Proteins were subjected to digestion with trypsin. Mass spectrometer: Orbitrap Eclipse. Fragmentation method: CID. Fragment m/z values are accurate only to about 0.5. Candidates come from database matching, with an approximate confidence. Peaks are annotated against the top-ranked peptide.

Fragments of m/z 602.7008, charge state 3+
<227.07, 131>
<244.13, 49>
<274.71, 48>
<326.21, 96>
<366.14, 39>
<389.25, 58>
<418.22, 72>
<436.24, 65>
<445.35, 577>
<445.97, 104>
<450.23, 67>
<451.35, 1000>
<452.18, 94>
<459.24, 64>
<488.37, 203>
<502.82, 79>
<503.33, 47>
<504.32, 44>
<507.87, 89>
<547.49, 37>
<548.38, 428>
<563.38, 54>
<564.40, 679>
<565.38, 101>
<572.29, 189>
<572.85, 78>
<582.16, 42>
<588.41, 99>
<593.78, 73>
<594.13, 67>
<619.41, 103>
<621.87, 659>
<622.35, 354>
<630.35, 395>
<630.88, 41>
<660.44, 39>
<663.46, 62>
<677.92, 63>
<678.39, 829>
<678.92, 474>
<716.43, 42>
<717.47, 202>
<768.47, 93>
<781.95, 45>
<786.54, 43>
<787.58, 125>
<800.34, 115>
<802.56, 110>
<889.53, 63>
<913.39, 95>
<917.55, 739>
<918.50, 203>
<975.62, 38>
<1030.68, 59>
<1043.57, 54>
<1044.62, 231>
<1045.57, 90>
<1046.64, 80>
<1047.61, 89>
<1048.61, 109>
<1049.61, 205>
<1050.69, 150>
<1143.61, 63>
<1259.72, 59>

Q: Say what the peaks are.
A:
  451.35 y1
  564.40 y2
  663.46 y3
  889.53 y5
  445.35 y5++
  502.82 y6++
  418.22 b1
  660.44 b3
  802.56 b5
  917.55 b6
  459.24 b6++
  507.87 b7++
  1143.61 b8
  572.29 b8++
  621.87 b9++
  678.39 b10++
  547.49 y2-NH3
  563.38 b8-H2O++
  452.18 y1 iso1
  565.38 y2 iso1
  918.50 b6 iso1

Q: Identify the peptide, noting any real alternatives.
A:
1. (tmtpro)-ILEAADPEVLK(tmtpro) (very high)

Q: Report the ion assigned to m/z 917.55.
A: The signal at m/z 917.55 corresponds to b6, namely the first 6 residues (ILEAAD), charge 1+.